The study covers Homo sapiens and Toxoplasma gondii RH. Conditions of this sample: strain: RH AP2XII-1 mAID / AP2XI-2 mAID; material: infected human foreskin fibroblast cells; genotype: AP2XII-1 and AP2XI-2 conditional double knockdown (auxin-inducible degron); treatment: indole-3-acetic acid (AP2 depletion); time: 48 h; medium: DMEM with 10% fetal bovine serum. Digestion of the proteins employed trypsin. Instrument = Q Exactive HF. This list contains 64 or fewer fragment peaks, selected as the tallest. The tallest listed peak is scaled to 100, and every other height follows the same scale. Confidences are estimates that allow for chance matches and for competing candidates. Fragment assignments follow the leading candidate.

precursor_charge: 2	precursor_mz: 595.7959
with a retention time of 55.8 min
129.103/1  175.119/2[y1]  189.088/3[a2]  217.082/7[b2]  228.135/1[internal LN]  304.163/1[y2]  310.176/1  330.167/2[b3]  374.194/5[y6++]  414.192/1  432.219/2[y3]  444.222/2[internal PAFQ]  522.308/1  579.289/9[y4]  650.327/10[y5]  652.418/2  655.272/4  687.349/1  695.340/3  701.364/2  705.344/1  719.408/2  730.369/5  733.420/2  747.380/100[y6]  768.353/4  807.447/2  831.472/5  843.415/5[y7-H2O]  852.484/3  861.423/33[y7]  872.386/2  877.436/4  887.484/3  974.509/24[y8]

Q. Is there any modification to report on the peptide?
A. No, there is none to report.

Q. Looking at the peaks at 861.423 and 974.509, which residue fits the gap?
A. For a gap of 113.086, the match is leucine or isoleucine (L/I), with residue mass 113.084.

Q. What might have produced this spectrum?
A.
  SELNPAFQER (prob. 0.99)

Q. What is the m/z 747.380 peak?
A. Ion y6 is the peak at m/z 747.380: the last 6 residues (PAFQER), charge 1+.

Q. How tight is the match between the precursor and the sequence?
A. Theoretical m/z = 595.7937, thus error = +3.8 ppm.